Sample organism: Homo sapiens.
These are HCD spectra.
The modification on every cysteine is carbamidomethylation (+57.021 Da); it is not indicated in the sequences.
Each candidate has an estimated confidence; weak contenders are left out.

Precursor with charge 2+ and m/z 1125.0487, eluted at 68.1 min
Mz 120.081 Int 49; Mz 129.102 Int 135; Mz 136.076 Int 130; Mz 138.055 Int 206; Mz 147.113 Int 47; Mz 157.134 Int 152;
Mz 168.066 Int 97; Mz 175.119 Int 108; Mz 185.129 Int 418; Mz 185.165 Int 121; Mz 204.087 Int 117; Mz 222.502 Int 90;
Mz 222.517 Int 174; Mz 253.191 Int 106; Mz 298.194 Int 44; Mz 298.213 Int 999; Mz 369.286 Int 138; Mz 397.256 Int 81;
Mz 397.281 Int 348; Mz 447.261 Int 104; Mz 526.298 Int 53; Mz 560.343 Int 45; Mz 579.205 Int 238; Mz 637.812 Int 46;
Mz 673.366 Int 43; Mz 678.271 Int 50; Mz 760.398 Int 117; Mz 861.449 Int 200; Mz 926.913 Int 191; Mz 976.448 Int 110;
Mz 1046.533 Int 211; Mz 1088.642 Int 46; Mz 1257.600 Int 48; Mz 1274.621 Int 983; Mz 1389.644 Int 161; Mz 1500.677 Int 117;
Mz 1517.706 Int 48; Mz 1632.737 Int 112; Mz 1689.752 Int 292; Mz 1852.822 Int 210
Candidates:
* ALIVYGDQDPMGQTSFEHLK, 99%
PTMs: none
Elemental formula: C100H153N25O32S
Monoisotopic mass: 2248.0834 Da
Precursor mass error: -0.3 ppm
Intensity explained: 76%
Source protein: Putative protein-lysine deacylase ABHD14B (ABHD14B, Q96IU4)
Taxon: Homo sapiens
Fragment matches: 120.08 is F immonium, 129.10 is y1-H2O, 136.08 is Y immonium, 147.11 is y1, 157.13 is a2, 185.13 is b2, 298.21 is b3, 369.29 is a4, 397.26 is y3, 397.28 is b4, 526.30 is y4, 560.34 is b5, 637.81 is y11++, 673.37 is y5, 760.40 is y6, 861.45 is y7, 926.91 is y16++, 976.45 is y17++, 1046.53 is y9, 1257.60 is y11-NH3, 1274.62 is y11, 1389.64 is y12, 1500.68 is y13-NH3, 1517.71 is y13, 1632.74 is y14, 1689.75 is y15